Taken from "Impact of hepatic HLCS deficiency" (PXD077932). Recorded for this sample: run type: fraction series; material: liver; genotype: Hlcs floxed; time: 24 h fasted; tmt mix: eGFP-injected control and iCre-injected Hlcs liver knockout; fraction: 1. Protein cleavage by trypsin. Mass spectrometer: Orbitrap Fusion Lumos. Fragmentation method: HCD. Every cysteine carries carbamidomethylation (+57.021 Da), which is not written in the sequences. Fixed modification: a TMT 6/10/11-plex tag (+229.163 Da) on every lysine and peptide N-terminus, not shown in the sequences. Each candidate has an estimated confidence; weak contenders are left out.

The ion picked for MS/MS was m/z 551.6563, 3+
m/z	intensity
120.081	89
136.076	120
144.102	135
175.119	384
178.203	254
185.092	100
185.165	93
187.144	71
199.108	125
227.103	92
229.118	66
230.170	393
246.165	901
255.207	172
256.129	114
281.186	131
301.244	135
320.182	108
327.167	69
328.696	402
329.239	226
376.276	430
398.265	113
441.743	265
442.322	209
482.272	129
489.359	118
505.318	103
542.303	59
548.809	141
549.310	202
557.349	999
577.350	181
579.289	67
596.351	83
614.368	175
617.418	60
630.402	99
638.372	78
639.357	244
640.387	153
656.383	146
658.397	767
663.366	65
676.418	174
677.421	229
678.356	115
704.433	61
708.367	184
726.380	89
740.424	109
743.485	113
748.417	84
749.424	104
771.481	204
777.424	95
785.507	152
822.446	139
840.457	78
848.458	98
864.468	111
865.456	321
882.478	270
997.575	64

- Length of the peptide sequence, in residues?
  A total of 12 residues.

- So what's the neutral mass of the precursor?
  In daltons, 1651.947, from (m/z − 1.00728) × 3.

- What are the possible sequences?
  VIDTIPEPLRDR, near certain

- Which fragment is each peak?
  y1 175.119 | int(PE-CO) 199.108 | int(PE) 227.103 | int(ID) 229.118 | intact tag 230.170 | a1 301.244 | y5-NH3^2+ 320.182 | y5^2+ 328.696 | b1 329.239 | y7^2+ 441.743 | b2 442.322 | int(PLRD) 482.272 | y4-NH3 542.303 | y9^2+ 548.809 | b3 557.349 | a4 630.402 | y5-H2O 638.372 | y5-NH3 639.357 | b4-H2O 640.387 | y5 656.383 | b4 658.397 | int(PEPLRD) 708.367 | a5 743.485 | b5 771.481 | y7-H2O 864.468 | y7-NH3 865.456 | y7 882.478 | b7 997.575

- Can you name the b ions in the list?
  b1, b2, b3, b4, b5 and b7.

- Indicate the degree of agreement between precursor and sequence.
  The deviation from the calculated m/z of 551.6559 is +0.6 ppm.

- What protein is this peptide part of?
  Lon protease homolog, mitochondrial (Lonp1, Q8CGK3), residues 630 to 641.